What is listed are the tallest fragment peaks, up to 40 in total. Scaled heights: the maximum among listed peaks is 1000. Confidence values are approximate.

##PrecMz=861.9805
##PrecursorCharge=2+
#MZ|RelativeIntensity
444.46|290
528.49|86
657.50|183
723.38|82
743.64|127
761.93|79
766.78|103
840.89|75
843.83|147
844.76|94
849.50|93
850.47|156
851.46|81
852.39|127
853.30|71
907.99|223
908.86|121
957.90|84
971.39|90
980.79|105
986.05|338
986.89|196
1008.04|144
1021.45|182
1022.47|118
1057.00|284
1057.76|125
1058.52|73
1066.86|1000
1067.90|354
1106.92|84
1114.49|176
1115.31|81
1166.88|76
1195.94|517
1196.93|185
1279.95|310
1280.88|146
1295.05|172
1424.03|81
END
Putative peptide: EAVEVEPIIDAIPSLK - 99%
Modified residues: none | Chemical formula: C78H131N17O26 | Precursor mass error: +0.8 ppm | Cleavages seen: 8 of 15 | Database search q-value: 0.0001 | Observed mass: 1721.946 Da | Stretches of unproven order: E1-A2, P7-I9, D10-A11, P13-K16
Interpreted peaks:
444.46 → y4
528.49 → b5
657.50 → b6
743.64 → y7
761.93 → y14^2+
980.79 → b9
1066.86 → y10
1067.90 → y10 iso1
1166.88 → b11
1195.94 → y11
1196.93 → y11 iso1
1279.95 → b12
1280.88 → b12 iso1
1295.05 → y12
1424.03 → y13

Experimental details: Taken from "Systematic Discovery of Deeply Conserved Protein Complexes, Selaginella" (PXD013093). Biological source: Selaginella moellendorffii. Sample details: run type: fraction series; material: green tissue; extract: native protein extract, size exclusion chromatography; fraction: SEC fraction 20. The proteins had been digested by trypsin. The instrument in this experiment was Orbitrap Fusion Lumos. Fragment m/z values are accurate only to about 0.5.